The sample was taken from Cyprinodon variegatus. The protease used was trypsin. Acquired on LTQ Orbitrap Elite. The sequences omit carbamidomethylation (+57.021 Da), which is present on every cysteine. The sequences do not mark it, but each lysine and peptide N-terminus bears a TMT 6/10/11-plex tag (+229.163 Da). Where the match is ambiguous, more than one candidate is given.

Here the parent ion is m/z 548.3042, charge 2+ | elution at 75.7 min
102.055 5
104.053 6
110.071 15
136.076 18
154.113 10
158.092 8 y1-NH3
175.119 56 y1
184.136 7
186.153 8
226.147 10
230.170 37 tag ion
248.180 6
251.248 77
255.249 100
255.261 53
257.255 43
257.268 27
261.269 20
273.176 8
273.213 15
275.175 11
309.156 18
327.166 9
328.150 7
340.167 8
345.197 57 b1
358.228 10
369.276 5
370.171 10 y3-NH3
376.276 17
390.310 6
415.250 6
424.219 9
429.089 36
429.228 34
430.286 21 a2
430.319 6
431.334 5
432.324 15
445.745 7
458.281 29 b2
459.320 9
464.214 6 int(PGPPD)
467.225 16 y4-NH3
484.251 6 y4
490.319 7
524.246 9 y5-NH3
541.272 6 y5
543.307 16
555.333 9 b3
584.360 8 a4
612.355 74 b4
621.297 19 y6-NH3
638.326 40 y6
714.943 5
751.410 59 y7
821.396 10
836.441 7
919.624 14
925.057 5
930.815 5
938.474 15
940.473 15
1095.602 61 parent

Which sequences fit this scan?
* DLPGPPDR | 99%

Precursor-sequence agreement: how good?
m/z calculated: 548.3034. Resulting error: +1.4 ppm.

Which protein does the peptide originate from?
Uncharacterized protein (A0A3Q2CF87), residues 214 to 221.

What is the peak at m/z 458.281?
m/z 458.281 is b2: the first 2 residues (DL), charge 1+.